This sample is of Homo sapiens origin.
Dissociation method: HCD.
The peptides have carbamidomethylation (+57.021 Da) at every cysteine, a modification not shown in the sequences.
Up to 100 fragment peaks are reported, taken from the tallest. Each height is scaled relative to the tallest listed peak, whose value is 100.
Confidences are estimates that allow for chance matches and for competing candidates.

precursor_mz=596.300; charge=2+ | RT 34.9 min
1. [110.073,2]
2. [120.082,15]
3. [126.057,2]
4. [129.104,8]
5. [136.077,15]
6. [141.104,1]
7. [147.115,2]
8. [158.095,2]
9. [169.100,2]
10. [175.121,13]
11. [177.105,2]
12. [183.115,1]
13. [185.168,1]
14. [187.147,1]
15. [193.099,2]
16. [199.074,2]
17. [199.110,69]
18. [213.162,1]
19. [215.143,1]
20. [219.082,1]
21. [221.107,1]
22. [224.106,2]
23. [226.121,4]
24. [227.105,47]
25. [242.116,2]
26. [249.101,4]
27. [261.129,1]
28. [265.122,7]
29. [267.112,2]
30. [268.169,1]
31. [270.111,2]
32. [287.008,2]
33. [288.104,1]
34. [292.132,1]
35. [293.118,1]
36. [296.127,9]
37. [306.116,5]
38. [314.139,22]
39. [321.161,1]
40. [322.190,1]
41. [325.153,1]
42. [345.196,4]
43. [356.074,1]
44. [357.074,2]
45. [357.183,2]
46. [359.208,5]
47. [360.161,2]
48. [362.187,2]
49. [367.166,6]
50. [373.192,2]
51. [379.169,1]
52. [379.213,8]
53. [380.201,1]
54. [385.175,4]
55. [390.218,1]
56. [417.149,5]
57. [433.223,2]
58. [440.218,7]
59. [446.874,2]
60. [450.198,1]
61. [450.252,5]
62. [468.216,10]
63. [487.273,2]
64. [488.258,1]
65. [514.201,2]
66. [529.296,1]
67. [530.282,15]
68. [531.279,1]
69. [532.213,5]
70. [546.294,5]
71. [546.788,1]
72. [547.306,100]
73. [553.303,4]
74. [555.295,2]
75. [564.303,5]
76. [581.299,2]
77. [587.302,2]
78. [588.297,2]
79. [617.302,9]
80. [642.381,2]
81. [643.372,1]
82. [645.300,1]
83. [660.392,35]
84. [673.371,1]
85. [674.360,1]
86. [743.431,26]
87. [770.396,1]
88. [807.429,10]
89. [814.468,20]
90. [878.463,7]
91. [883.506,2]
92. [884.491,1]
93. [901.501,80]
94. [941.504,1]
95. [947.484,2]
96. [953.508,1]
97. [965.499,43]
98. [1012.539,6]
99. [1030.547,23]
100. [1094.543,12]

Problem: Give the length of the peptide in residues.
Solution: 11 amino acid residues.

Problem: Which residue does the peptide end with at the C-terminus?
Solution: Arginine, written R.

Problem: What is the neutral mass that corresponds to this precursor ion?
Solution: By the relation M = (m/z − 1.00728) × 2, M is 1190.585 Da.

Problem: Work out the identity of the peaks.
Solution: y1+ +R at 175.121, y2+ +F at 322.190, y3+ +G at 379.213, y4+ +A at 450.252, y5+ +P at 547.306, y6+ +L at 660.392, y7+ +M(+15.99) at 807.429, y8+ +A at 878.463, y9+ +S at 965.499, y10+ +E at 1094.543, b2+ +PE at 227.105, b3+ +S at 314.139, b4+ +A at 385.175, b5+ +M(+15.99) at 532.213, b6+ +L at 645.300, y1-NH3+ at 158.095, y3-NH3+ at 362.187, y4-NH3+ at 433.223, y5-NH3+ at 530.282, y7-CH4SO+ at 743.431, y8-CH4SO+ at 814.468, y9-CH4SO+ at 901.501, y9-H2O+ at 947.484, y10-CH4SO+ at 1030.547, b3-H2O+ at 296.127, b4-H2O+ at 367.166, b5-CH4SO+ at 468.216, b5-H2O+ at 514.201, b6-CH4SO+ at 581.299, a2+ at 199.110, a4+ at 357.183, a6+ at 617.302, precursor-CH4SO++ at 564.303, precursor-H2O++ at 587.302, int. PA-CO at 141.104, int. PA at 169.100, int. AM(+15.99) at 219.082, int. PAG at 226.121, int. M(+15.99)L at 261.129, int. SAM(+15.99)-H2O at 288.104, int. SAM(+15.99) at 306.116, int. PAGF at 373.192, imm(F) at 120.082

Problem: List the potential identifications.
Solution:
1. PESAM(+15.99)LPAGFR (confidence 99%)

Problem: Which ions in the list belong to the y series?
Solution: y1, y2, y3, y4, y5, y6, y7, y8, y9 and y10.

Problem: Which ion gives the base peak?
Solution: The annotation at m/z 547.306 is y5+, which stands for the last 5 residues (PAGFR), charge 1+.